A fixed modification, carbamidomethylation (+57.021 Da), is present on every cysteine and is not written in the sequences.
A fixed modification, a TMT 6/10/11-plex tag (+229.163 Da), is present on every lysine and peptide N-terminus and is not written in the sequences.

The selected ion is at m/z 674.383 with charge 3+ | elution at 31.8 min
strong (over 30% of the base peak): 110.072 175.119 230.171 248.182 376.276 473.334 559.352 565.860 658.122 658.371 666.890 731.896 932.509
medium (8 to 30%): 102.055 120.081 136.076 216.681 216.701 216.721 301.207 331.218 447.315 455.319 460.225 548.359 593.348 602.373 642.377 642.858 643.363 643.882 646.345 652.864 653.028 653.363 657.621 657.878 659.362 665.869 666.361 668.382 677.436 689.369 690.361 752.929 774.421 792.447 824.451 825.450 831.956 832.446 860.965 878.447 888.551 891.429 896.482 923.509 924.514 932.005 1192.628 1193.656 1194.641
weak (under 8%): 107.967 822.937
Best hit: AATTDSDKVDLSIAR
Confidence: very strong, 99%
Mods: only the fixed ones
Elemental formula: C80[13C]8H151N21[15N]2O30
Calculated mass: 2020.1206 Da
Explained intensity: 35%
Backbone bonds with an ion: 7 of 14
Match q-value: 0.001
Source protein: Fibrinogen beta chain (Fgb, P14480)
Precursor neutral mass: 2020.127 Da
Specificity: one end was not made by the enzyme
Residues the ladder does not order: T3-D5, S6-D7, K8-D10, L11-S12, I13-A14
Interpreted peaks:
175.119  y1
230.171  tag ion
301.207  b1
559.352  y5
565.860  y8²⁺
657.878  y10-H2O²⁺
658.371  y10-NH3²⁺
665.869  b9-NH3²⁺
666.890  y10²⁺
668.382  p-H2O³⁺
689.369  b5
731.896  b10²⁺
825.450  y13²⁺
831.956  b12²⁺
860.965  y14²⁺
891.429  b7

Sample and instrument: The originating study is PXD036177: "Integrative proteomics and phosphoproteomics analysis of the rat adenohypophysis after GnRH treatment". The biological source of the sample is Rattus norvegicus. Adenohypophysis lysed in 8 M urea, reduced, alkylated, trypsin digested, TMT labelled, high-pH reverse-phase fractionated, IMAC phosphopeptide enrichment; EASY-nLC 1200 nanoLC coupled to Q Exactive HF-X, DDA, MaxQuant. Recorded for this sample: material: adenohypophysis; multiplexed conditions: negative control and GnRH (gonadorelin) treated. Protein cleavage by trypsin. Fragmentation type: HCD.